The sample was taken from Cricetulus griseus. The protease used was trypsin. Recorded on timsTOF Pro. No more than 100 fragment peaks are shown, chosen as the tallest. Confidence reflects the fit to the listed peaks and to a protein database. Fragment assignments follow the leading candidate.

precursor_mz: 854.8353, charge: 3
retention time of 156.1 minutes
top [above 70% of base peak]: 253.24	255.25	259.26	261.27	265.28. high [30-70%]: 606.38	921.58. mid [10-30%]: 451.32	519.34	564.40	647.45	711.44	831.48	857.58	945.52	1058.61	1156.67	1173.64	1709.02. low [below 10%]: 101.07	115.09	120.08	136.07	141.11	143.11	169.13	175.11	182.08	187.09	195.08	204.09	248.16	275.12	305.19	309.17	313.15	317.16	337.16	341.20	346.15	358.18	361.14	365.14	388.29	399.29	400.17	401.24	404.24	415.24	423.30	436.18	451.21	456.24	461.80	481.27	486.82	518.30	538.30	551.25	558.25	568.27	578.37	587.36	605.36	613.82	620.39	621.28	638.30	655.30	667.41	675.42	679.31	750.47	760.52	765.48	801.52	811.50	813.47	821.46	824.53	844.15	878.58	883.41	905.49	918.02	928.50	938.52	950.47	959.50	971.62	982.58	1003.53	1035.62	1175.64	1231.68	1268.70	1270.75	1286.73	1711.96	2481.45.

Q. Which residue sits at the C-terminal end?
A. Lysine (K).

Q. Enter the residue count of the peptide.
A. Its length is 17 residues.

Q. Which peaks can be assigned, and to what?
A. 606.38 b3+; 921.58 y5+; 945.52 b6+; 857.58 y5-CH4SO+; 451.32 y1+; 564.40 y2+; 831.48 b5+; 711.44 y3+; 519.34 b2+; 1058.61 b7+; 1173.64 b8+; 568.27 internal PQNID; 1035.62 y6+; 1286.73 b9+; 101.07 Imm-Q; 928.50 b6-NH3+; 813.47 b5-H2O+; 518.30 y6++; 1268.70 b9-H2O+; 971.62 y6-CH4SO+; 456.24 internal NIDI; 824.53 y4+

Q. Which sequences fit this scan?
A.
1) [+304.2071]-TISPQNIDILQNPLM[+15.9949]IK[+304.2071]: confident, 99%

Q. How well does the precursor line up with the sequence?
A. Using the theoretical m/z of 854.8322, one obtains an error of +3.6 ppm.